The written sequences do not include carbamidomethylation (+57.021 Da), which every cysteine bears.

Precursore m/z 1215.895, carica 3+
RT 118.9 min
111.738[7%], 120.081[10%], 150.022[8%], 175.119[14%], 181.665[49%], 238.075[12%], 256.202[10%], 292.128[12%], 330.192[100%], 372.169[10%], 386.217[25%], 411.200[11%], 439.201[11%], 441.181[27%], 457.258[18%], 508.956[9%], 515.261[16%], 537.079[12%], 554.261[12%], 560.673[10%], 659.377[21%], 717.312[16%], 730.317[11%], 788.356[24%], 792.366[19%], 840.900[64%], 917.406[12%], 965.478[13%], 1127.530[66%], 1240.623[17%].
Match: GLGNDEIVFINWAYEEDPPMDLPLEASDEPNR (prob. 90%)
Modified residues: none
Molecular formula: C161H237N39O56S
Calculated monoisotopic mass: 3644.6617 Da
Intensity explained: 51%
Bond coverage: 10 of 31
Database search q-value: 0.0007
From protein: Phthiotriol/phenolphthiotriol dimycocerosates methyltransferase (Rv2952, P9WIN3)
Position in protein: 33-64
Organism: Mycobacterium tuberculosis
Neutral mass: 3644.663 Da
Residues whose order the peaks leave open: G1-D17, P19-D21, P23-L24, S27-D28, P30-N31
Ions assigned: [(175.119, "y(1)"), (386.217, "y(3)"), (515.261, "y(4)"), (717.312, "y(6)"), (788.356, "y(7)"), (917.406, "y(8)"), (1127.530, "y(10)"), (1240.623, "y(11)"), (792.366, "y(14)^2"), (840.900, "y(15)^2"), (439.201, "b(5)-18"), (372.169, "NWA internal"), (441.181, "DPPM internal"), (120.081, "imm(F)")]

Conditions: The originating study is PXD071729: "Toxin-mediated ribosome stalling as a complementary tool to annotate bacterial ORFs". organism=Mycobacterium tuberculosis H37Rv. The digesting enzyme was trypsin. These spectra were measured on Orbitrap Eclipse.